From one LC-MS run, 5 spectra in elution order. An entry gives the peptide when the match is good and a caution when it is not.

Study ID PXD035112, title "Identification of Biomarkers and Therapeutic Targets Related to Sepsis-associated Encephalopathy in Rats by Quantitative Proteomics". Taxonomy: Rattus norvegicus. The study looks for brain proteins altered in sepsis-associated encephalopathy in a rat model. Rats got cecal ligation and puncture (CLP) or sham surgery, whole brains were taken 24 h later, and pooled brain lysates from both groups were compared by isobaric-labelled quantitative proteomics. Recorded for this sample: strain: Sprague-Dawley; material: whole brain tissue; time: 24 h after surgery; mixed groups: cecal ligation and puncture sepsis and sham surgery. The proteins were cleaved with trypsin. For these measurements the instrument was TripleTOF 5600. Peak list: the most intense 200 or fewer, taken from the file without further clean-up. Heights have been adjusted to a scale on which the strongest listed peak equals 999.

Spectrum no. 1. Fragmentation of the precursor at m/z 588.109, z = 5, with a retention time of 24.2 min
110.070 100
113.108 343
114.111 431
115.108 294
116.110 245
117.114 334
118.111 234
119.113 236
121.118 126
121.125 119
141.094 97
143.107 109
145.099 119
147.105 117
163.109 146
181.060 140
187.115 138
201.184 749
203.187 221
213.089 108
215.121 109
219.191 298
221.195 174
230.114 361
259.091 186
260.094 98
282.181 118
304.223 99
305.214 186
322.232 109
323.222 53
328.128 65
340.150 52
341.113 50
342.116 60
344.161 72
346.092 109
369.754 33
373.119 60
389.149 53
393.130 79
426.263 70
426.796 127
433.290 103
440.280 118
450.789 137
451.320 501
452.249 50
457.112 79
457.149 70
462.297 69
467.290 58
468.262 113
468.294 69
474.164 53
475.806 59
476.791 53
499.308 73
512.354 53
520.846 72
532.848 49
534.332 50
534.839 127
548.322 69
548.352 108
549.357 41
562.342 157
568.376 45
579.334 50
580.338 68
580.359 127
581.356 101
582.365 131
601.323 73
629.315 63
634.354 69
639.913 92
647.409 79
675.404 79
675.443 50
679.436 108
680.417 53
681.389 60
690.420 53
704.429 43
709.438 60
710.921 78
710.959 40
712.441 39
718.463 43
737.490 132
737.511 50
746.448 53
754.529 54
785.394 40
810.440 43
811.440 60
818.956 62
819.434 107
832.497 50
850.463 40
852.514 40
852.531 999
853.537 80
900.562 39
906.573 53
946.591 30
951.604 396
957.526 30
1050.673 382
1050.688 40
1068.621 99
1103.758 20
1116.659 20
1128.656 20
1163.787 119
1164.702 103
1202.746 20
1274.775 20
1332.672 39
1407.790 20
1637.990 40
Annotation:
m/z 451.32: y1 +K[iTRAQ8plex]
m/z 580.36: y2 +E
m/z 737.51: b1 +[iTRAQ8plex]-K[iTRAQ8plex]
m/z 852.53: b2 +D
m/z 951.60: b3 +V
m/z 1050.67: b4 +V
m/z 389.15: int VEC[Carbamidomethyl]
m/z 305.21: cleaved tag
m/z 113.11: reporter
m/z 114.11: reporter
m/z 115.11: reporter
m/z 116.11: reporter
m/z 117.11: reporter
m/z 118.11: reporter
m/z 119.11: reporter
m/z 121.12: reporter
m/z 853.54: b2 13C
Suggested sequence: [iTRAQ8plex]-K[iTRAQ8plex]DVVLIDDDVEC[Carbamidomethyl]TM[Oxidation]VEK[iTRAQ8plex]
Chance of being right: 90%
Chemical formula: C105[13C]21H214N29[15N]3O42S2 | Bonds covered: 6 of 16 | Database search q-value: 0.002 | Source protein: Protein kinase C delta type (Prkcd, P09215)

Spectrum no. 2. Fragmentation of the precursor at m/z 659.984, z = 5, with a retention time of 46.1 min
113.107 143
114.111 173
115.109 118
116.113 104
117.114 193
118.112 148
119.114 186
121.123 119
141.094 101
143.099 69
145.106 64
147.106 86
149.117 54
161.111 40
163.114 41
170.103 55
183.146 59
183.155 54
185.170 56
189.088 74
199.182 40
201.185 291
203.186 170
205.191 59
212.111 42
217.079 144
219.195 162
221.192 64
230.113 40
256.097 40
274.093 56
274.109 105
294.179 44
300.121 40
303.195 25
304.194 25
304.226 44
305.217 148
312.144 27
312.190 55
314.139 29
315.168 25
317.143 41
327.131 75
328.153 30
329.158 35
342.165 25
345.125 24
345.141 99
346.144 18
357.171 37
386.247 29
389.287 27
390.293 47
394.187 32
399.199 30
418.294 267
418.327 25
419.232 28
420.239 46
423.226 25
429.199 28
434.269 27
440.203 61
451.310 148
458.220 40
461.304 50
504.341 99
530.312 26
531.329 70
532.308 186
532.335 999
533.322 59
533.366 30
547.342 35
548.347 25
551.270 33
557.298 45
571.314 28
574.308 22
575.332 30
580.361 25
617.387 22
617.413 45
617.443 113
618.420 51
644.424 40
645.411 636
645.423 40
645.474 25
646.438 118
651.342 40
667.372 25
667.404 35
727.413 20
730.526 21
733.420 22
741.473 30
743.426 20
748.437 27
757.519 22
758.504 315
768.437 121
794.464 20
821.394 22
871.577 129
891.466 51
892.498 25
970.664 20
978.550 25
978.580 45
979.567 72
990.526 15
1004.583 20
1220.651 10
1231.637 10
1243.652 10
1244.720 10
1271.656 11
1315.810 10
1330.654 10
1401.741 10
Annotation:
m/z 451.31: y1 +K[iTRAQ8plex]
m/z 580.36: y2 +E
m/z 667.40: y3 +S
m/z 768.44: y4 +T
m/z 978.58: y6 +PI
m/z 418.29: b1 +[iTRAQ8plex]-L
m/z 532.34: b2 +N
m/z 645.41: b3 +I
m/z 758.50: b4 +I
m/z 871.58: b5 +I
m/z 970.66: b6 +V
m/z 741.47: b4-NH3
m/z 390.29: a1
m/z 504.34: a2
m/z 294.18: int PIT-H2O
m/z 312.19: int PIT
m/z 327.13: int DTQ-H2O
m/z 345.14: int DTQ
m/z 458.22: int IDTQ
m/z 113.11: reporter
m/z 114.11: reporter
m/z 115.11: reporter
m/z 116.11: reporter
m/z 117.11: reporter
m/z 118.11: reporter
m/z 119.11: reporter
m/z 121.12: reporter
m/z 346.14: int DTQ 13C
Suggested sequence: [iTRAQ8plex]-LNIIIVSEGAIDTQNK[iTRAQ8plex]PITSEK[iTRAQ8plex]
Chance of being right: 90%
Chemical formula: C125[13C]21H251N36[15N]3O45 | Bonds covered: 11 of 21 | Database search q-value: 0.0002 | Source protein: ATP-dependent 6-phosphofructokinase, platelet type (Pfkp, P47860)

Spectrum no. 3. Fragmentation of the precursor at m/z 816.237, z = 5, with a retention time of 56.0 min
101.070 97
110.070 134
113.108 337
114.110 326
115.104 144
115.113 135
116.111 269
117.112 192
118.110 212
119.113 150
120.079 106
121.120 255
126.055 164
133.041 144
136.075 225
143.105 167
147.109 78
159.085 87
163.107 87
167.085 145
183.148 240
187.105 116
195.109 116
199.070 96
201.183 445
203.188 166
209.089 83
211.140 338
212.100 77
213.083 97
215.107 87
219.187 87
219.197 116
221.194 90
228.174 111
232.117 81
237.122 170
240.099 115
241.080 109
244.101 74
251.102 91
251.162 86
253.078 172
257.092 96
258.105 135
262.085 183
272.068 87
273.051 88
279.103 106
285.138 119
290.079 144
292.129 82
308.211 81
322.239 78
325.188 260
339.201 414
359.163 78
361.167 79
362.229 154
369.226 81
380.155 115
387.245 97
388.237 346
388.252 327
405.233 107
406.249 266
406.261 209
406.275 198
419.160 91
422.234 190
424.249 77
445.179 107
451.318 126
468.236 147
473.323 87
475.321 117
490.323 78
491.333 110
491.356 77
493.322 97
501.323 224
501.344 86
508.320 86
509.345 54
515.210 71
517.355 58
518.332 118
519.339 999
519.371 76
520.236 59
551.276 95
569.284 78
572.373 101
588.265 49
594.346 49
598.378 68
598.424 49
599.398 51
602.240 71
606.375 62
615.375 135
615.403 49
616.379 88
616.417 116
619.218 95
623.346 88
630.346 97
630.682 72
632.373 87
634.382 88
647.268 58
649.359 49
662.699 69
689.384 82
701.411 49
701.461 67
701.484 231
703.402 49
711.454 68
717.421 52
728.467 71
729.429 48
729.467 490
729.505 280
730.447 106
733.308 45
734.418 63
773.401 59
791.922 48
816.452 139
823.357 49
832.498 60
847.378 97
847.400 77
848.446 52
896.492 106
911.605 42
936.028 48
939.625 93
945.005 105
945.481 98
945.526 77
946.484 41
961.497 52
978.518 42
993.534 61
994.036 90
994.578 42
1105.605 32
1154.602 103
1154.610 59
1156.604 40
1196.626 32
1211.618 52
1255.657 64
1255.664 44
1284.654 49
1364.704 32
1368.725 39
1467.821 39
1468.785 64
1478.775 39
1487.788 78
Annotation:
m/z 451.32: y1 +K[iTRAQ8plex]
m/z 1154.60: y7
m/z 1255.66: y8 +T
m/z 1368.73: y9 +L
m/z 1467.82: y10 +V
m/z 896.49: y13++ +PLN
m/z 945.01: y14++ +P
m/z 630.35: y14+++
m/z 993.53: y15++ +P
m/z 662.70: y15+++
m/z 406.26: b1 +[iTRAQ8plex]-T
m/z 519.34: b2 +L
m/z 729.47: b4 +PI
m/z 939.63: b6 +PL
m/z 490.32: y2-H2O
m/z 569.28: y7-NH3++
m/z 936.03: y14-H2O++
m/z 501.32: b2-H2O
m/z 598.38: b3-H2O
m/z 711.45: b4-H2O
m/z 491.36: a2
m/z 701.48: a4
m/z 101.07: Q immonium
m/z 133.04: C(cam) immonium
m/z 136.08: Y immonium
m/z 113.11: reporter
m/z 114.11: reporter
m/z 115.10: reporter
m/z 115.11: reporter
m/z 116.11: reporter
m/z 117.11: reporter
m/z 118.11: reporter
m/z 119.11: reporter
m/z 121.12: reporter
m/z 630.68: y14+++ 13C
m/z 994.04: y15++ 13C
Suggested sequence: [iTRAQ8plex]-TLPIPLQETYDVC[Carbamidomethyl]EQPPPLNVLTPYRDDGK[iTRAQ8plex]
Chance of being right: 60%

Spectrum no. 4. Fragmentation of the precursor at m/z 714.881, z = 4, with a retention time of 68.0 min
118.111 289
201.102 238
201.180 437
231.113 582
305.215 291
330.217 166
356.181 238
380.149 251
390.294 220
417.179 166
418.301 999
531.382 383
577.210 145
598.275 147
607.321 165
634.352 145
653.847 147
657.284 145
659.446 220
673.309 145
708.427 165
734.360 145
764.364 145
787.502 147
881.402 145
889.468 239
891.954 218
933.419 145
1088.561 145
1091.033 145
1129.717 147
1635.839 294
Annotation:
m/z 607.32: y4
m/z 653.85: y11++
m/z 1635.84: y14 +DTL
m/z 891.95: y15++ +F
m/z 418.30: b1 +[iTRAQ8plex]-I
m/z 531.38: b2 +L
m/z 659.45: b3 +Q
m/z 787.50: b4 +Q
m/z 889.47: y7-NH3
m/z 1091.03: y19-NH3++
m/z 305.22: cleaved tag
m/z 118.11: reporter
Suggested sequence: [iTRAQ8plex]-ILQQGTEFDTLAETVLADRFER
Chance of being right: 90%
Chemical formula: C119[13C]7H202N33[15N]O41 | Bonds covered: 8 of 21 | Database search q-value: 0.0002 | Source protein: Neurofibromin (Nf1, P97526)

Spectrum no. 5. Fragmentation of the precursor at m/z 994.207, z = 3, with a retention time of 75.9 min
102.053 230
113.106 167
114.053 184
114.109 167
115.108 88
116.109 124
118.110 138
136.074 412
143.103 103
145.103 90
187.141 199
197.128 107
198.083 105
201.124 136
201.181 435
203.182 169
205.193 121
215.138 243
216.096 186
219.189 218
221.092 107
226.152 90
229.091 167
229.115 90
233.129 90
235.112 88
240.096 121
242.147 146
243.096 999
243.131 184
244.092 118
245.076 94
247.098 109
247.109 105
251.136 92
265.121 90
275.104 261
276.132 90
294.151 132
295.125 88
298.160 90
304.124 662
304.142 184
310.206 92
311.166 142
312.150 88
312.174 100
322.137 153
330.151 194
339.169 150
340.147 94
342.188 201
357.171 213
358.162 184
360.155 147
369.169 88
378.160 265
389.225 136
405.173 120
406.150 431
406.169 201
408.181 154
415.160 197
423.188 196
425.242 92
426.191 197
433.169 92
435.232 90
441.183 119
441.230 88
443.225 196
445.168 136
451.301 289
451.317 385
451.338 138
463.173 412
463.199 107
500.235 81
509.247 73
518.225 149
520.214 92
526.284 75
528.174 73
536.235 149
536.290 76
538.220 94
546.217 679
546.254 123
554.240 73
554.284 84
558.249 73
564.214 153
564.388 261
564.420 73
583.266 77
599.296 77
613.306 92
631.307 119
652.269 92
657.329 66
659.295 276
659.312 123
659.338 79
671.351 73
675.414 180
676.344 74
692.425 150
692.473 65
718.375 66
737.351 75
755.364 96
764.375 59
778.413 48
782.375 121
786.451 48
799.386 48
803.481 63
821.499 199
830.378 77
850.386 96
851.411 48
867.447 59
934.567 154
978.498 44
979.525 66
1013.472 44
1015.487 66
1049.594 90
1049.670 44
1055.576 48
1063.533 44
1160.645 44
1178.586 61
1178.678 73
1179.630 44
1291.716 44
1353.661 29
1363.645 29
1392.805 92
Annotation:
m/z 451.32: y1 +K[iTRAQ8plex]
m/z 821.50: y4 +EQL
m/z 934.57: y5 +L
m/z 1049.59: y6 +D
m/z 1291.72: y8 +LE
m/z 1392.81: y9 +T
m/z 243.10: b2 +[Acetyl]-AE
m/z 463.17: b4 +YG
m/z 803.48: y4-H2O
m/z 1160.65: y7-H2O
m/z 445.17: b4-H2O
m/z 546.22: b5-H2O
m/z 659.31: b6-H2O
m/z 1015.49: b9-H2O
m/z 378.16: a3
m/z 136.07: Y immonium
m/z 113.11: reporter
m/z 114.11: reporter
m/z 115.11: reporter
m/z 116.11: reporter
m/z 118.11: reporter
Suggested sequence: [Acetyl]-AEYGTLLQDLTNNITLEDLEQLK[iTRAQ8plex]
Chance of being right: 60%